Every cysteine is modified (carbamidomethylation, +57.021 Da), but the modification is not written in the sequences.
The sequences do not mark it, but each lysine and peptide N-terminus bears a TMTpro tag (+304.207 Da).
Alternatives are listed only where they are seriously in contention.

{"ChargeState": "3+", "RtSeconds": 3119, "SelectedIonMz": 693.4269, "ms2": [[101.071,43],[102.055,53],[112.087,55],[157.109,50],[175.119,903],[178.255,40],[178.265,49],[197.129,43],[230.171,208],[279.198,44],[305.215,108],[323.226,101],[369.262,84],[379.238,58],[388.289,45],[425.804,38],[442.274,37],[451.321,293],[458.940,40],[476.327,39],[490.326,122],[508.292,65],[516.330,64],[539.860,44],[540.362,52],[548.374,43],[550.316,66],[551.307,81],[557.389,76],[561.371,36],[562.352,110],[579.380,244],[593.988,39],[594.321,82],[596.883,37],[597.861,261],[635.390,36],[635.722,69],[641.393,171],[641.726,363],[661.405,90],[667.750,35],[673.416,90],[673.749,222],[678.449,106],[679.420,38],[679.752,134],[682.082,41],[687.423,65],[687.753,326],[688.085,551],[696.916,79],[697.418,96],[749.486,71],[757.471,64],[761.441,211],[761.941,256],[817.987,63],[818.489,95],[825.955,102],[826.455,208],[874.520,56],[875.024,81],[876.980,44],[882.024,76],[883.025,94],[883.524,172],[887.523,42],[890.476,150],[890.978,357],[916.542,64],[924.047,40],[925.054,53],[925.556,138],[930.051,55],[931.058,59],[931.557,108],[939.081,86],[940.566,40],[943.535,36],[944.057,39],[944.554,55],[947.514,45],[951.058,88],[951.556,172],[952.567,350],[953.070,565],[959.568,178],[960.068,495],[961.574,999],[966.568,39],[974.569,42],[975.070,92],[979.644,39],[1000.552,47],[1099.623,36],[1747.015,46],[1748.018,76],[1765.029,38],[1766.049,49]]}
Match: KLEVNEAELLRR, firm, 99%
Elemental formula: C79[13C]14H162N22[15N]4O26; Calculated mass: 2077.2505 Da; Share of listed intensity explained: 32%; Bond coverage: 11 of 11; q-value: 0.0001; From protein: Caveolae-associated protein 1 (Cavin1, O54724); Residues: 139-150; Species: Mus musculus; Precursor neutral mass: 2077.259 Da
Matched peaks: 102.055 imm E; 112.087 imm R-NH3; 157.109 y1-H2O+; 175.119 y1+; 279.198 y4++; 305.215 whole tag; 369.262 b1++; 379.238 y6++; 425.804 b2++; 490.326 b3++; 539.860 b4++; 540.362 y4-NH3+; 550.316 y9++; 557.389 y4+; 596.883 b5++; 661.405 b6++; 687.423 prec-H2O+++; 687.753 prec-NH3+++; 688.085 prec-NH3+++ isotope; 696.916 b7++; 697.418 b7++ isotope; 757.471 y6+; 761.441 b8++; 761.941 b8++ isotope; 817.987 b9++; 818.489 b9++ isotope; 874.520 b10++; 875.024 b10++ isotope; 944.057 b11-NH3++; 944.554 b11-NH3++ isotope; 979.644 b3+; 1000.552 y8+; 1099.623 y9+

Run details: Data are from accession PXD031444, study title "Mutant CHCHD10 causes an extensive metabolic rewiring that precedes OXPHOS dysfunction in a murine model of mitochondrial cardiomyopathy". Source species: Mus musculus. Experimental condition: material: heart. Peptides were generated by digestion with trypsin. Setup: Orbitrap Fusion Lumos, HCD.